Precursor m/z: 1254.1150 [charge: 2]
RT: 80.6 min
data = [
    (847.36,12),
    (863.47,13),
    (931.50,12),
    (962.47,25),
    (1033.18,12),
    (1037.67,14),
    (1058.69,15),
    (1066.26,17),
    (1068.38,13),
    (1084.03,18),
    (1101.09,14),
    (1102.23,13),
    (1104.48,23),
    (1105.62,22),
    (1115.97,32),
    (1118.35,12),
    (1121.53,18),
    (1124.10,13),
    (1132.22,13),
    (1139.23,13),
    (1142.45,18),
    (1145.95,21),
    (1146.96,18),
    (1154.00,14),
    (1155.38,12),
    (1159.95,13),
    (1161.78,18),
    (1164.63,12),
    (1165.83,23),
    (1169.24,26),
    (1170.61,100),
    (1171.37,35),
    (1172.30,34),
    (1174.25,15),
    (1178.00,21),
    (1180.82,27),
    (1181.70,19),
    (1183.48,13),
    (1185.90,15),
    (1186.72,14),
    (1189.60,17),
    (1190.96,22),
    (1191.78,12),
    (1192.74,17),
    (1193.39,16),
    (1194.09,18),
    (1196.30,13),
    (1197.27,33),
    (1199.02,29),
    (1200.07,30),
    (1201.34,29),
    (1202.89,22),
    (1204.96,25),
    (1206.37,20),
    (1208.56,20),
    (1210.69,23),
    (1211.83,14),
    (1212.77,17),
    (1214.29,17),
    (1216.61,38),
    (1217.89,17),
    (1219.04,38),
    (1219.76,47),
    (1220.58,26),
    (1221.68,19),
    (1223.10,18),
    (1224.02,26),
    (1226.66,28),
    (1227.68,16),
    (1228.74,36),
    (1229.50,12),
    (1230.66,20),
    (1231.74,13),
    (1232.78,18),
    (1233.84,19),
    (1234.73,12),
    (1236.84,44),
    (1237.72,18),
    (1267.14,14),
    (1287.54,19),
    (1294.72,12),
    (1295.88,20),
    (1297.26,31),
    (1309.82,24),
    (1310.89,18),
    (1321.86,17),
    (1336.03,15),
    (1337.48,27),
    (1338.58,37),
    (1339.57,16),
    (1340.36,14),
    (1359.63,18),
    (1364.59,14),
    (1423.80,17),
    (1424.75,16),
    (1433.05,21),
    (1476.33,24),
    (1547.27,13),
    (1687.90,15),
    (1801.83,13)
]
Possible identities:
  [Carbamidomethyl]-GYVSLEDYTSFLIDKESENIK, 40%
Precursor neutral mass: 2506.215 Da
Peak assignments:
1197.27: y20++
1115.97: y19++
962.47: y8
1801.83: y15
847.36: y7

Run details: The protein sample was treated with trypsin for digestion. The fragmentation method was CID. Fragment masses are of low resolution, good to about 0.5 m/z.